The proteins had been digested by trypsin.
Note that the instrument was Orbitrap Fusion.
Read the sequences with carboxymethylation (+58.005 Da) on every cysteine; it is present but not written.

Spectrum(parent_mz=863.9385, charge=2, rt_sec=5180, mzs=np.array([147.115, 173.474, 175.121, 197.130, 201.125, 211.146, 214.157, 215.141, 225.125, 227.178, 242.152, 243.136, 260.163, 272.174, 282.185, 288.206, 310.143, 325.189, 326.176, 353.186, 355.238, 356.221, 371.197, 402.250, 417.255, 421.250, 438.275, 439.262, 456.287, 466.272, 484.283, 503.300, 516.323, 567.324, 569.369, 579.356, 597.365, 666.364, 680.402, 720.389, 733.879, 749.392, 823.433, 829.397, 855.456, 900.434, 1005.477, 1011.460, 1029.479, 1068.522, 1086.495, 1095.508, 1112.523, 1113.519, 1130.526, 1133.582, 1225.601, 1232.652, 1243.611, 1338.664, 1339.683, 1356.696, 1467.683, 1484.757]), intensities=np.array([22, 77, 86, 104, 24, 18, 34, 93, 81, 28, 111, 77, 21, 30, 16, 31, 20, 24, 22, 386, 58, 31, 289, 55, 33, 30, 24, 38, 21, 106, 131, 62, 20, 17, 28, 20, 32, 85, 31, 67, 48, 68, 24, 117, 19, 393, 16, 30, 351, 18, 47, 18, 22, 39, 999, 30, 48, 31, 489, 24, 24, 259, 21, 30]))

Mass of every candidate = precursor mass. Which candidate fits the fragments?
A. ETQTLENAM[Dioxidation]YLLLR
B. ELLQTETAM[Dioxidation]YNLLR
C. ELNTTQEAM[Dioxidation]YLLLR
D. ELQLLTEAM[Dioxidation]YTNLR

Answer: D

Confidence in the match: 0.90
Labelled peaks: [(1130.526, "y9"), (1243.611, "y10"), (900.434, "y7"), (353.186, "b3-H2O"), (1029.479, "y8"), (371.197, "b3"), (1356.696, "y11"), (484.283, "b4"), (829.397, "y6"), (242.152, "int(LQ)"), (466.272, "b4-H2O"), (215.141, "a2"), (175.121, "y1"), (666.364, "y5"), (225.125, "b2-H2O"), (243.136, "b2"), (503.300, "y4"), (355.238, "int(LQL)"), (402.250, "y3"), (1225.601, "y10-H2O"), (733.879, "y12-H2O^2"), (214.157, "int(LQ-CO)"), (597.365, "b5"), (680.402, "b6-H2O"), (288.206, "y2"), (1011.460, "y8-H2O"), (1484.757, "y12"), (227.178, "int(LL)"), (569.369, "a5"), (1112.523, "y9-H2O"), (456.287, "a4"), (579.356, "b5-H2O")]